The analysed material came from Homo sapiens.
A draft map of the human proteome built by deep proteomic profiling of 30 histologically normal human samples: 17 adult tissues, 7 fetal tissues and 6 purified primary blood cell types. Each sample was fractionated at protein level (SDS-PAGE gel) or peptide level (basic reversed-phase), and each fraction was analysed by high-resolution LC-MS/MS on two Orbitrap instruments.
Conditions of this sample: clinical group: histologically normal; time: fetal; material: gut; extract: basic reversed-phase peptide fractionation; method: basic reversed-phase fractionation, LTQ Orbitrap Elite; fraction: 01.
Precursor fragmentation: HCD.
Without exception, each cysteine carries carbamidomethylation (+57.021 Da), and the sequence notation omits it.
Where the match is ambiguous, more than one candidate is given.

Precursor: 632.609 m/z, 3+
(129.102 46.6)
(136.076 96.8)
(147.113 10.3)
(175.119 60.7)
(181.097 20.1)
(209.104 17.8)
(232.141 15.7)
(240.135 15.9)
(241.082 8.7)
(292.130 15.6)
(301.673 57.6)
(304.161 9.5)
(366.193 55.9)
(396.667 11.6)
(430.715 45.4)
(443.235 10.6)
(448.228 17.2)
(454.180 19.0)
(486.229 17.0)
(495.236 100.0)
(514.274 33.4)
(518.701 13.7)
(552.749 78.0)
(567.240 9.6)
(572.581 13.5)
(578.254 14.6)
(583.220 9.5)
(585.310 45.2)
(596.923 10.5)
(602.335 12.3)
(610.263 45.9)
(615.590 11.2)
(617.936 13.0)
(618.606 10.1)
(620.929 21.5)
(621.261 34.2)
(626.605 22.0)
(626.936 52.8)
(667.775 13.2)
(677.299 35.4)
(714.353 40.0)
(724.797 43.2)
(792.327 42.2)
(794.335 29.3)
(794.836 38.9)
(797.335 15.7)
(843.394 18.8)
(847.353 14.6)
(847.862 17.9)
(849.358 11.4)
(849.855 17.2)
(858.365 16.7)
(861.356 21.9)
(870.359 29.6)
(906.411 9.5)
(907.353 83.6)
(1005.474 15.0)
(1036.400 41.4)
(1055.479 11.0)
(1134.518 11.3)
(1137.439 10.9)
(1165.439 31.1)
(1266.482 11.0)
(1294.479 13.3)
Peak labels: 175.119 [y1 +R]; 304.161 [y2 +E]; 602.335 [y5 +AAR]; 301.673 [y5^2]; 366.193 [y6^2 +E]; 430.715 [y7^2 +E]; 495.236 [y8^2 +E]; 552.749 [y9^2 +D]; 610.263 [y10^2 +D]; 667.775 [y11^2 +D]; 724.797 [y12^2 +N]; 578.254 [y14^3 +QR]; 292.130 [b2 +YQ]; 448.228 [b3 +R]; 677.299 [b5 +ND]; 792.327 [b6 +D]; 396.667 [b6^2]; 907.353 [b7 +D]; 454.180 [b7^2]; 1036.400 [b8 +E]; 518.701 [b8^2]; 1165.439 [b9 +E]; 583.220 [b9^2]; 1294.479 [b10 +E]; 861.356 [b14^2]; 443.235 [y3-NH3]; 514.274 [y4-NH3]; 585.310 [y5-NH3]; 714.353 [y6-NH3]; 843.394 [y7-NH3]; 486.229 [y8-H2O^2]; 794.335 [y13-NH3^2]; 858.365 [y14-NH3^2]; 1137.439 [a9]; 1266.482 [a10]; 626.605 [precursor-H2O^3]; 626.936 [precursor-NH3^3]; 136.076 [imm(Y)]; 794.836 [y13-NH3^2 13C]
Top hit: YQRNDDDEEEAARER (secure)
Mods: none
Chemical formula: C74H114N26O33
Intensity explained: 76%
Protein: Caldesmon (CALD1, Q05682)
Residues: 27-41
Protein's organism: Homo sapiens
Order taken from the database: A11-R13